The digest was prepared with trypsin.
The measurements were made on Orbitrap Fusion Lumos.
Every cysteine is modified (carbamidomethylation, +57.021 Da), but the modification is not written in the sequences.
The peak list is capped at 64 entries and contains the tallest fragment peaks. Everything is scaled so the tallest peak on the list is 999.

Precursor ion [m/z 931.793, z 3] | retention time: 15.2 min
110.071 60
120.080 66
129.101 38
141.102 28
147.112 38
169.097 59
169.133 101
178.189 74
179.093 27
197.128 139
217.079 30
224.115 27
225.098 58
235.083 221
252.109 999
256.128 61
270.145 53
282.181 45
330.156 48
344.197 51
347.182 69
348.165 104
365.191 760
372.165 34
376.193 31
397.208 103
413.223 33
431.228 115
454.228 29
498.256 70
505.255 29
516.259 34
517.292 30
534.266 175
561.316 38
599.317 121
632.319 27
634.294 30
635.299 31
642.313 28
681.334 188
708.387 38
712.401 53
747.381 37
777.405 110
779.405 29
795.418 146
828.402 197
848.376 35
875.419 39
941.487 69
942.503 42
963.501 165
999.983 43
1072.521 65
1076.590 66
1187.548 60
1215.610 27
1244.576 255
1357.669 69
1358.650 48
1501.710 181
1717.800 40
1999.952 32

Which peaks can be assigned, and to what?
110.07 [immonium H]; 120.08 [immonium F]; 129.10 [y_1-H2O]; 141.10 [internal PA-CO]; 147.11 [y_1]; 169.10 [internal PA]; 169.13 [internal PV-CO]; 197.13 [internal PV]; 224.12 [a_2]; 225.10 [internal HS]; 235.08 [b_2-NH3]; 252.11 [b_2]; 256.13 [internal SPA]; 282.18 [internal PAL]; 344.20 [internal PVF]; 347.18 [b_3-H2O]; 348.17 [b_3-NH3]; 365.19 [b_3]; 372.17 [internal FHS]; 397.21 [y_3]; 431.23 [internal PVFS]; 498.26 [internal PALTD]; 516.26 [y_4-H2O]; 534.27 [y_4]; 561.32 [b_5]; 599.32 [internal PVFSPA]; 681.33 [y_5]; 708.39 [b_6]; 777.41 [b_7-H2O]; 795.42 [b_7]; 828.40 [y_6]; 941.49 [y_7]; 963.50 [b_9]; 999.98 [y_18^2]; 1072.52 [y_8]; 1076.59 [b_10]; 1187.55 [y_9]; 1244.58 [y_10]; 1357.67 [y_11]; 1501.71 [y_13]; 1717.80 [y_15]

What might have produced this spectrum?
NHIPVFSPALTDGSLGDMIFFHSYK (99%)

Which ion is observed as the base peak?
The ion b_2 accounts for m/z 252.109: the first 2 residues (NH), charge 1+.

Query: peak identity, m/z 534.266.
For m/z 534.266, the assignment is y_4: the last 4 residues (HSYK), charge 1+.